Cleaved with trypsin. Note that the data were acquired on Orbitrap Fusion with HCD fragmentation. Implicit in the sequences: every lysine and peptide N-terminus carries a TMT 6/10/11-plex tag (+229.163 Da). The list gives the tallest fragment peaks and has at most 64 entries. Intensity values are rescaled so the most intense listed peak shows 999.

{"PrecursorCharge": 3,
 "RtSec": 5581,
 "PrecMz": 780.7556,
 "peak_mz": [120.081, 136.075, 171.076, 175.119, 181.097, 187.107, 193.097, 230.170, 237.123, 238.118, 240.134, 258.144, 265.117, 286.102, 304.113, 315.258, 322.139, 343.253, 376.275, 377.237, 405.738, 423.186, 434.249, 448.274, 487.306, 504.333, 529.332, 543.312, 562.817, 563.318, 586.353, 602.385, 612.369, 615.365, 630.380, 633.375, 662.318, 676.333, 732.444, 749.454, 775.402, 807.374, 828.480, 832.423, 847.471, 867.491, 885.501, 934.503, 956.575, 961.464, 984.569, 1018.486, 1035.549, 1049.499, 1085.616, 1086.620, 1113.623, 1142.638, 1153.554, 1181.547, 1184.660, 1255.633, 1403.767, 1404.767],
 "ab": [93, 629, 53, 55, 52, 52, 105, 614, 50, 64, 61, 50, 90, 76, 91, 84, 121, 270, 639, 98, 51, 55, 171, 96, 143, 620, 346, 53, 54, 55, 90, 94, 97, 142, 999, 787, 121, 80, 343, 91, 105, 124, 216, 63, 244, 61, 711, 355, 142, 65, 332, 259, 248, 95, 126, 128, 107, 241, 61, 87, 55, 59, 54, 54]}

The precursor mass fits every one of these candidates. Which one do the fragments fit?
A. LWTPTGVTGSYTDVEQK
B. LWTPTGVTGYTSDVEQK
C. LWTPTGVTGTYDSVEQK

Pick B, LWTPTGVTGYTSDVEQK.

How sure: very high, 99%
What each peak is: b3 630.380; y3 633.375; b6 885.501; y1 376.275; imm Y 136.075; y2 504.333; whole tag 230.170; y6 934.503; b2 529.332; y4 732.444; b7 984.569; b1 343.253; y7 1035.549; y5 847.471; b9 1142.638; b5 828.480; y2-NH3 487.306; a7 956.575; y3-H2O 615.365; b8 13C 1086.620; b8 1085.616; int. TGY 322.139; b3-H2O 612.369; a3 602.385; int. TSD 304.113; int. YT 265.117; a1 315.258; int. TSD-H2O 286.102; int. TGV-H2O 240.134; b6-H2O 867.491; y9 1255.633; int. TGYT 423.186; int. YT-CO 237.123; int. TGV 258.144